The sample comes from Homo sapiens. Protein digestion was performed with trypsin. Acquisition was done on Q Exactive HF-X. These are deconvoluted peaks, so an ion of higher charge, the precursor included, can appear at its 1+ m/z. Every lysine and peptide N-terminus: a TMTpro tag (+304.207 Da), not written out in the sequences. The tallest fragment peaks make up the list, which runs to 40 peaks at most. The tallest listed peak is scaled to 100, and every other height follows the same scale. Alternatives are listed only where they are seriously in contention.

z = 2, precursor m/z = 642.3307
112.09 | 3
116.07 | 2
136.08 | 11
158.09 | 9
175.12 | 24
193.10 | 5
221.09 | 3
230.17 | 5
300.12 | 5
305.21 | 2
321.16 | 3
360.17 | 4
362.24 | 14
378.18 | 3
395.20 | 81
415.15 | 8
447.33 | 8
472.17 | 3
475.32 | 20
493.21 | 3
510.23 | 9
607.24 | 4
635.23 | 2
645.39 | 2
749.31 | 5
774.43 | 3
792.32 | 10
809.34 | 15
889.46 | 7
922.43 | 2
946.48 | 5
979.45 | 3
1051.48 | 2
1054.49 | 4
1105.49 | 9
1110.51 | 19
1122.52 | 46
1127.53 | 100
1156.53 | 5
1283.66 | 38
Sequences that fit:
- GIP[+15.9949]GEDGYR: leaning
Ions assigned:
112.09 | 3 Imm-R-NH3
116.07 | 2 none
136.08 | 11 Imm-Y
158.09 | 9 y1-NH3
175.12 | 24 y1
193.10 | 5 int GY-CO
221.09 | 3 int GY
230.17 | 5 none
300.12 | 5 int P[+15.9949]GE
305.21 | 2 whole tag
321.16 | 3 y2-NH3
360.17 | 4 none
362.24 | 14 b1
378.18 | 3 y3-NH3
395.20 | 81 y3
415.15 | 8 int P[+15.9949]GED
447.33 | 8 a2
472.17 | 3 int P[+15.9949]GEDG
475.32 | 20 b2
493.21 | 3 y4-NH3
510.23 | 9 y4
607.24 | 4 none
635.23 | 2 int P[+15.9949]GEDGY
645.39 | 2 b4
749.31 | 5 none
774.43 | 3 b5
792.32 | 10 y7-NH3
809.34 | 15 y7
889.46 | 7 b6
922.43 | 2 y8
946.48 | 5 b7
979.45 | 3 none
1051.48 | 2 none
1054.49 | 4 none
1105.49 | 9 none
1110.51 | 19 none
1122.52 | 46 none
1127.53 | 100 none
1156.53 | 5 none
1283.66 | 38 prec